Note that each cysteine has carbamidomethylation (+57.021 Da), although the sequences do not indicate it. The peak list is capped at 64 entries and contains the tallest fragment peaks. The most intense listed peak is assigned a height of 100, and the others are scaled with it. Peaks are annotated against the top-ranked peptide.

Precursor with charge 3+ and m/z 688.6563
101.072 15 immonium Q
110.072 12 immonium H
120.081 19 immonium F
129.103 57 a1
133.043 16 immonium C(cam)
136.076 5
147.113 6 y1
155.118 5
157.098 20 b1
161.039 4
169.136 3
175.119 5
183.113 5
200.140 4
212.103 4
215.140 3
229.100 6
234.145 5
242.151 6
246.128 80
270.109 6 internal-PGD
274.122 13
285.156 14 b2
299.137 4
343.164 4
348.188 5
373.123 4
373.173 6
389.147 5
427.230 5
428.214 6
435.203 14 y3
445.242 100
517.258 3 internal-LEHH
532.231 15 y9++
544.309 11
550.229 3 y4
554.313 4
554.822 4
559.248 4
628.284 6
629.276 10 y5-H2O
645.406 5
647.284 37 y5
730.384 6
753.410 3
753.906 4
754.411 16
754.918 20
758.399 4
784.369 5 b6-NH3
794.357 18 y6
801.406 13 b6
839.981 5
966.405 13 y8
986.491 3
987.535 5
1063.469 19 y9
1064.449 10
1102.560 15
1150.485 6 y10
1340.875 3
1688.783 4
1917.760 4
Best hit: [Carbamyl]-IQLEHHISPGDFPDCQK [probable, 90%]
Modifications: carbamylation on the N-terminus; Error: -2.9 ppm; Cleavages seen: 11 of 16; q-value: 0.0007; From protein: EH domain-containing protein 2 (EHD2, Q9NZN4); Position in protein: 342-358; Taxon: Homo sapiens; Order not shown by the fragments: L3-H6, G10-D11, C15-Q16

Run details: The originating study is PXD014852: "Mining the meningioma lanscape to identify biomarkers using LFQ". In terms of species, the sample is from Homo sapiens. Recorded for this sample: material: brain tumor tissue; clinical group: meningioma. The protease used was trypsin. Tandem mass spectra were obtained on Q Exactive by means of HCD fragmentation.